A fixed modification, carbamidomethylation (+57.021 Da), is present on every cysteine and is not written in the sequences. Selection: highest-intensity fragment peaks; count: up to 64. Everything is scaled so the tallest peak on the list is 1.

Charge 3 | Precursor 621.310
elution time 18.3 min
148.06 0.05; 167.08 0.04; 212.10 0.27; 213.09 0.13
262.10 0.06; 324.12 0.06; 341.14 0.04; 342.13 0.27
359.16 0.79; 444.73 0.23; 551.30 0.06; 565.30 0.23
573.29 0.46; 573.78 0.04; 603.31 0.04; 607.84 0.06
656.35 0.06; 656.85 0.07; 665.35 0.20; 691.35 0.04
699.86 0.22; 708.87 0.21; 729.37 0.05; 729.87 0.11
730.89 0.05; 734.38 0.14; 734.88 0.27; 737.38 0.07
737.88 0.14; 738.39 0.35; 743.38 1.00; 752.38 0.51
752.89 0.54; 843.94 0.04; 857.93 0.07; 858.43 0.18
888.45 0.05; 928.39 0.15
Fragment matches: 148.06 is y1 +E | 262.10 is y2 +N | 359.16 is y3 +P | 888.45 is b7 | 444.73 is b7^2 | 565.30 is b10^2 +GAL | 665.35 is b12^2 +LS | 708.87 is b13^2 +S | 752.38 is b14^2 +S | 857.93 is b16^2 +PN | 341.14 is y3-H2O | 342.13 is y3-NH3 | 656.35 is b12-H2O^2 | 699.86 is b13-H2O^2 | 743.38 is b14-H2O^2 | 212.10 is int PN | 656.85 is b12-H2O^2 iso1 | 752.89 is b14^2 iso1
Proposed peptide: RHPRPEDGALLSSSPNE, 0.90
Molecular formula: C77H124N26O28 | Cleavages seen: 7 of 16 | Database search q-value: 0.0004 | Protein match: Cytochrome b561 domain-containing protein (NEZAVI_LOCUS8498, A0A9P0HBR8) | Stretches of unproven order: R1-D7, G8-L10, L11-S12

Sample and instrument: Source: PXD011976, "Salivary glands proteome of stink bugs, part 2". The sample analysed here came from Nezara viridula. Recorded for this sample: material: salivary glands; sex and stage: mature female; extract: soluble protein extract, trypsin digest. For digestion, trypsin was used. MS used: Q Exactive Plus.